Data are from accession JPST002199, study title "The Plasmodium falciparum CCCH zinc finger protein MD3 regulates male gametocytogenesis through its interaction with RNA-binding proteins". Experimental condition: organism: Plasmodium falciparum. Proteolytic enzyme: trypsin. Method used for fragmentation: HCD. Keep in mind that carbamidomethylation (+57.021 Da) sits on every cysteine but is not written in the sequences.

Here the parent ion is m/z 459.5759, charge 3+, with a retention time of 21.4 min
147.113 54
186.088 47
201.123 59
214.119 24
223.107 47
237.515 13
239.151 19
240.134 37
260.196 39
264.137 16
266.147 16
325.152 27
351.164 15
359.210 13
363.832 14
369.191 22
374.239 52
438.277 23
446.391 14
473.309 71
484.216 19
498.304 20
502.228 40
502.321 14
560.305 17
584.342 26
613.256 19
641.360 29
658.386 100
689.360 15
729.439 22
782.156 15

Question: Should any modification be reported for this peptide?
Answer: Nope.

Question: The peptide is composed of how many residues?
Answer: A total of 12 residues.

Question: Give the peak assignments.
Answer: y1 147.113 | y2 260.196 | y3 374.239 | y4 473.309 | y6 658.386 | y5-NH3 584.342 | y6-NH3 641.360 | b2-H2O 239.151 | b2-NH3 240.134 | b6-H2O++ 351.164 | int(GQ) 186.088 | int(VN) 214.119

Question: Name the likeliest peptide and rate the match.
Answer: QKFDEAGQVNLK, probability 0.99

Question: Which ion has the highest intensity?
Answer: For m/z 658.386, the assignment is y6: the last 6 residues (GQVNLK), charge 1+.

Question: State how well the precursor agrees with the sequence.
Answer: Expected m/z 459.5771; deviation -2.7 ppm.

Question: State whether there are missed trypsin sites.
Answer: 1, on the C-terminal side of K2.